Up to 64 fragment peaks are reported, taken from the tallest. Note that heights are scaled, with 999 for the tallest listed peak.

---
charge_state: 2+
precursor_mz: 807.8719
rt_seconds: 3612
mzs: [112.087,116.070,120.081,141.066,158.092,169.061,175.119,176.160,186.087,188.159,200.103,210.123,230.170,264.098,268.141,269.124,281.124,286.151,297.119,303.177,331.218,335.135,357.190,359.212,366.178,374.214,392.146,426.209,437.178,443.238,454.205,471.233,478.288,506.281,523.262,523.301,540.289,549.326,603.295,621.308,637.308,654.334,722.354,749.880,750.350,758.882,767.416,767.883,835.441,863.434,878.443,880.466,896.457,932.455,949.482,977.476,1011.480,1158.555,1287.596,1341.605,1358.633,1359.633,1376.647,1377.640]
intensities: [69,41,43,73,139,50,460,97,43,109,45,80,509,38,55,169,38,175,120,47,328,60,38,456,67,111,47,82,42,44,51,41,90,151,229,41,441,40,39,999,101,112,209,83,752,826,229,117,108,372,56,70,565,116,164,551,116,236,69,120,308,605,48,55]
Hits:
1. (+229.16)-EFDELNPS(+79.97)AQR, secure
Mods: a TMT 6/10/11-plex tag on the N-terminus and phosphorylation on S8; Formula: C63[13C]4H105N17[15N]O26P; Calculated mass: 1613.7290 Da; Precursor mass error: +0.2 ppm; Share of listed intensity explained: 72%; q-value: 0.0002; Species: Homo sapiens; Neutral mass: 1613.729 Da; Stretches of unproven order: P7-S8
Fragment matches: 112.087 imm(R-17) | 120.081 imm(F) | 158.092 y1-17 | 175.119 y1 | 200.103 int AQ | 230.170 tag ion | 286.151 y2-17 | 303.177 y2 | 331.218 a1 | 357.190 y3-17 | 359.212 b1 | 374.214 y3 | 392.146 int FDE | 443.238 y4-98 | 478.288 a2 | 506.281 b2 | 540.289 y5-98 | 603.295 b3-18 | 621.308 b3 | 654.334 y6-98 | 722.354 a4 | 750.350 b4 | 758.882 parent-98(2+) | 767.416 y7-98 | 835.441 a5 | 863.434 b5 | 896.457 y8-98 | 949.482 a6 | 977.476 b6 | 1011.480 y9-98 | 1158.555 y10-98

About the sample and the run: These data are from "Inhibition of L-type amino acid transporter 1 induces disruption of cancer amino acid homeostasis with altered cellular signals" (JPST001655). Origin (species): Homo sapiens. The sample: material: biliary tract cancer cells; strain: KKU-100; time: 30 min; extract: Fe(III)-IMAC phosphopeptide enrichment. The protease used was trypsin. Instrument: Q Exactive.